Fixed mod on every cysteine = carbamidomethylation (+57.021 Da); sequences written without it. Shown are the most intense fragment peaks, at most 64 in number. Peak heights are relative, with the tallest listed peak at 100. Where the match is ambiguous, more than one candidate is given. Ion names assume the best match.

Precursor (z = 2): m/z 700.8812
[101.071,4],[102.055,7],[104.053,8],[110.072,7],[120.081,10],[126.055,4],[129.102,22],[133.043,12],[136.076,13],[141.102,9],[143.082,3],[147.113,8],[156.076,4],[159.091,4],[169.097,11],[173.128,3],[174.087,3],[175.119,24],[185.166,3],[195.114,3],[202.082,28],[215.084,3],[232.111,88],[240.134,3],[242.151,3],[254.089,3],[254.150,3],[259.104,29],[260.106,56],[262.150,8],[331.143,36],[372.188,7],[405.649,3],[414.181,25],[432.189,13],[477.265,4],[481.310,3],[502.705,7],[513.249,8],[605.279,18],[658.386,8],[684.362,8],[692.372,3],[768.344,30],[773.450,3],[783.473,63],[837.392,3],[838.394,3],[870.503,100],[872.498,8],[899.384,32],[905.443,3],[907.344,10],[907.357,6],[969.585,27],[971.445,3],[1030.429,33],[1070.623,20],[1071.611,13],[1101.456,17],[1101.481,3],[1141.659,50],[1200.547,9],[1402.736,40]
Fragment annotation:
- 175.119: y1+
- 783.473: y7+
- 870.503: y8+
- 969.585: y9+
- 1070.623: y10+
- 1141.659: y11+
- 260.106: b2+
- 331.143: b3+
- 432.189: b4+
- 481.310: y4-NH3+
- 414.181: b4-H2O+
- 513.249: b5-H2O+
- 133.043: a1+
- 232.111: a2+
- 692.372: parent-NH3++
Call: CVATVSPSTPLIR (very strong)
Chemical formula: C60H105N17O19S | Monoisotopic mass: 1399.7493 Da | Precursor error: -1.1 ppm | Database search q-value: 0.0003 | Order not fixed by the main ion series: C1-V2, P7-I12

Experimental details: organism=Nematostella vectensis. Protease: trypsin. Instrument used: Q Exactive. Where isotope peaks gave a fragment's charge, it was converted to its singly charged m/z.